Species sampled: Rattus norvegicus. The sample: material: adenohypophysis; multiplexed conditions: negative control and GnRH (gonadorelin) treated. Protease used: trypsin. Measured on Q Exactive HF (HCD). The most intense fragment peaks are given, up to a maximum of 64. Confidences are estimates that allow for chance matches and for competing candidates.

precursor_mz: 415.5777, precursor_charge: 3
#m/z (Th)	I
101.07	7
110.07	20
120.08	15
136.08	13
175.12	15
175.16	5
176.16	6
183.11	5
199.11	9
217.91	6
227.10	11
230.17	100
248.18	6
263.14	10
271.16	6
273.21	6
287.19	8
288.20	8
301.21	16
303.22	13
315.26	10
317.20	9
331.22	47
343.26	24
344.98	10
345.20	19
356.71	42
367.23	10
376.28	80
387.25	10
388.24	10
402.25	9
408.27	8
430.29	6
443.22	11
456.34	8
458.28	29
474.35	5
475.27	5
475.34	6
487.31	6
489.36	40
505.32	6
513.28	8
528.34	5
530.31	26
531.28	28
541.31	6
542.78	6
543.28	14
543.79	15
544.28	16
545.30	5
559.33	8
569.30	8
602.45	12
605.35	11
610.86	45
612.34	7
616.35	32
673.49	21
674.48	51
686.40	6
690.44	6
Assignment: (+229.16)-DLTGVQNLR (prob. 0.99)
Elemental formula: C50[13C]4H94N15[15N]O17
Monoisotopic mass: 1243.7087 Da
Precursor error: +2.0 ppm
Share of listed intensity explained: 28%
Bond coverage: 8 of 8
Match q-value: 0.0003
Measured neutral mass: 1243.711 Da
Stretches of unproven order: none
Marked peaks:
  101.07 imm Q
  175.12 y1+
  230.17 cleaved tag
  288.20 y2+
  317.20 a1+
  345.20 b1+
  402.25 y3+
  458.28 b2+
  513.28 y4-NH3+
  530.31 y4+
  541.31 b3-H2O+
  559.33 b3+
  612.34 y5-NH3+
  616.35 b4+
  686.40 y6+